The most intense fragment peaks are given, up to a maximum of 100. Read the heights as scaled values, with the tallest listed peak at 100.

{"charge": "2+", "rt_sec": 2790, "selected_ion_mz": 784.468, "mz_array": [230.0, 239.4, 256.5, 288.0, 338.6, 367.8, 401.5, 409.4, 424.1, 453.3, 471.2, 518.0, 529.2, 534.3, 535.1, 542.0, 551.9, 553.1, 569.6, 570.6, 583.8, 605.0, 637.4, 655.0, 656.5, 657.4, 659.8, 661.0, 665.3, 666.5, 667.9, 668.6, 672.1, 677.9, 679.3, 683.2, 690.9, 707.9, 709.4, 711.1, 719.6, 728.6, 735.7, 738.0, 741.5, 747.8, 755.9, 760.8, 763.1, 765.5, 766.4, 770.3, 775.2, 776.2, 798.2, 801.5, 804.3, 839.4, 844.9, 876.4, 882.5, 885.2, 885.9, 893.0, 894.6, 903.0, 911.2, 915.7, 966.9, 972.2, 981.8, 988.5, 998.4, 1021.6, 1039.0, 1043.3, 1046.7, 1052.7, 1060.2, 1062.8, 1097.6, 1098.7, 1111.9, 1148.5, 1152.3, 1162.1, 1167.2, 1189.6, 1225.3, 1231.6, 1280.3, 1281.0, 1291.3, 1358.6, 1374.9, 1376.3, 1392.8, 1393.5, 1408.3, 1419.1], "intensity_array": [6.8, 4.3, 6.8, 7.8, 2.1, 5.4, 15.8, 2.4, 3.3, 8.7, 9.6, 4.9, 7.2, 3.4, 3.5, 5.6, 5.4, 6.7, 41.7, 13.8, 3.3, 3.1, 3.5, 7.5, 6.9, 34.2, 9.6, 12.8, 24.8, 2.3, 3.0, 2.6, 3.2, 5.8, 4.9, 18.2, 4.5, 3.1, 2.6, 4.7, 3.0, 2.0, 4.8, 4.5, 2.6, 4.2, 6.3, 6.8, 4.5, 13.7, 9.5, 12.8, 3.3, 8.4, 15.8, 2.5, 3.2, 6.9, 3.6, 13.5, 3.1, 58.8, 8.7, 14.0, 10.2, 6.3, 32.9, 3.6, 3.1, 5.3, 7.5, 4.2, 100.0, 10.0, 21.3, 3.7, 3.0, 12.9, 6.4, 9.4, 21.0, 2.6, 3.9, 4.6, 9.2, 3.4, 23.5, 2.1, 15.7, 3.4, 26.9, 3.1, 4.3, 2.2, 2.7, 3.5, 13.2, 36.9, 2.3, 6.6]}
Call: LTQQVIDLQQLLR (0.99)
Elemental formula: C69H122N20O21
Calculated mass: 1566.9093 Da
Matched intensity: 48%
Bond coverage: 10 of 12
Neutral mass: 1566.921 Da
Residues the ladder does not order: L1-Q3
Ion assignments: 288.0 [y2], 529.2 [y4], 657.4 [y5], 770.3 [y6], 885.2 [y7], 998.4 [y8], 1097.6 [y9], 1225.3 [y10], 471.2 [b4], 683.2 [b6], 798.2 [b7], 911.2 [b8], 1167.2 [b10], 1280.3 [b11], 1393.5 [b12], 551.9 [b5-H2O], 553.1 [b5-NH3], 665.3 [b6-H2O], 776.2 [parent-NH3(2+)], 1098.7 [y9 isotope]

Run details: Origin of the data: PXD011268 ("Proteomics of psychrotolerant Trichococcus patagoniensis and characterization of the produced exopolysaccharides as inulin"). The material is from Trichococcus patagoniensis. Experimental condition: strain: DSM 18806T; material: cells; treatment: growth at 0 °C; extract: French press lysate, in-gel tryptic digest; fraction: gel slice b. Proteins were proteolysed with trypsin. Spectra were acquired by CID fragmentation; the instrument was LTQ Orbitrap. Fragments were measured at unit resolution, so match them within 0.5 m/z.